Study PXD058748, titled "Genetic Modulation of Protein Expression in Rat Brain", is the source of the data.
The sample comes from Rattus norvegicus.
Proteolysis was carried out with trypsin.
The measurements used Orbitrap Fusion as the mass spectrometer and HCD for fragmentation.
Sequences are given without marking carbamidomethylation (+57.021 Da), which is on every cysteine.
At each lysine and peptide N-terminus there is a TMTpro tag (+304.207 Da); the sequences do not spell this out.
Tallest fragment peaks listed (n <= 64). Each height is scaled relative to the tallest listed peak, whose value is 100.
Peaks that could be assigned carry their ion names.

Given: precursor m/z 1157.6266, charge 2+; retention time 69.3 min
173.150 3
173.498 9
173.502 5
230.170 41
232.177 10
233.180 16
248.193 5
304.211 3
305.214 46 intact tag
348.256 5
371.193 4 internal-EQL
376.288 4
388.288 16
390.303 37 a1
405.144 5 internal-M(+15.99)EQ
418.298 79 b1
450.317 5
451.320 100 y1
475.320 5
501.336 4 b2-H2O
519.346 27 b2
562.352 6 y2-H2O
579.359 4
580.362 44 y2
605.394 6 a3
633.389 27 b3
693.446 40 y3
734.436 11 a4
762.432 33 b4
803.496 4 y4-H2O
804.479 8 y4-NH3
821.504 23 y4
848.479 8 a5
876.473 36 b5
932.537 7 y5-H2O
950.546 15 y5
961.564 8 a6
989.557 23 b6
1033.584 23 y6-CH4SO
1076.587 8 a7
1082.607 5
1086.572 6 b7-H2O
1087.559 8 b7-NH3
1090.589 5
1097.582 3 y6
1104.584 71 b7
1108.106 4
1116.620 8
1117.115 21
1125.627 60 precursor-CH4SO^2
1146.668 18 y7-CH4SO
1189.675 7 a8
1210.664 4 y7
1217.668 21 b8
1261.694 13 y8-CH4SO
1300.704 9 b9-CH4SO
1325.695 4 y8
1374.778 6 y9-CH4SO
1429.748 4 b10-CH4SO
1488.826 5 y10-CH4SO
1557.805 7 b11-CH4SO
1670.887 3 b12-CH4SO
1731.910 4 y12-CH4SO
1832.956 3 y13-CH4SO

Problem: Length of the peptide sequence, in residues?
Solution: It has 14 residues.

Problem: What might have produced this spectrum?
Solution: LTNENLDLM(+15.99)EQLEK [very high]